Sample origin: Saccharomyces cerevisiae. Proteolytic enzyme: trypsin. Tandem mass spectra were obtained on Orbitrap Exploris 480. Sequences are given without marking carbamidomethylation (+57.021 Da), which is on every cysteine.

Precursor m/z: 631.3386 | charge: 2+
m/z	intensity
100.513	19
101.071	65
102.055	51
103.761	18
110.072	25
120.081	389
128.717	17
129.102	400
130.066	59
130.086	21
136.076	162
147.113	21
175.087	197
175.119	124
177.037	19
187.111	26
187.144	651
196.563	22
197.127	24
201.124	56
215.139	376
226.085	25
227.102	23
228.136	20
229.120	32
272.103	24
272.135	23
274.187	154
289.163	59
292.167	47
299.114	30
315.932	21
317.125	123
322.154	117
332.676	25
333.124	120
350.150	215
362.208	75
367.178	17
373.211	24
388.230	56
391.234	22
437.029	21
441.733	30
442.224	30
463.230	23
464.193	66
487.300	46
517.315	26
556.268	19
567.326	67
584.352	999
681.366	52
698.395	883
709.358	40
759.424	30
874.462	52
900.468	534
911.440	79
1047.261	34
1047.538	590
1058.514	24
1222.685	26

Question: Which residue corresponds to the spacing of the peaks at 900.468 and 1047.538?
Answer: For a gap of 147.070, the match is phenylalanine (F), with residue mass 147.068.

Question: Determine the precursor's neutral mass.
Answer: Neutral mass: 1260.663 Da; formula: (m/z − 1.00728) × 2.

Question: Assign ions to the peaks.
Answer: 175.119 y1+ +R; 289.163 y2+ +N; 388.230 y3+ +V; 487.300 y4+ +V; 584.352 y5+ +P; 698.395 y6+ +N; 900.468 y7+ +W(+15.99); 1047.538 y8+ +F; 215.139 b2+ +TL; 362.208 b3+ +F; 272.135 y2-NH3+; 567.326 y5-NH3+; 681.366 y6-NH3+; 442.224 y7-NH3++; 197.127 b2-H2O+; 187.144 a2+; 317.125 int W(+15.99)N; 322.154 int FW(+15.99)-CO; 350.150 int FW(+15.99); 464.193 int FW(+15.99)N; 120.081 immonium F

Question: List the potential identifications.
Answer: TLFW(+15.99)NPVVNR
Estimated confidence: 90%

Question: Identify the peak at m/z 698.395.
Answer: It is y6+ at m/z 698.395: the last 6 residues (NPVVNR), charge 1+.

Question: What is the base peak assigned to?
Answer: Ion y5+ is the peak at m/z 584.352: the last 5 residues (PVVNR), charge 1+.

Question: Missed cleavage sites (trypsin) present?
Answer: No, none.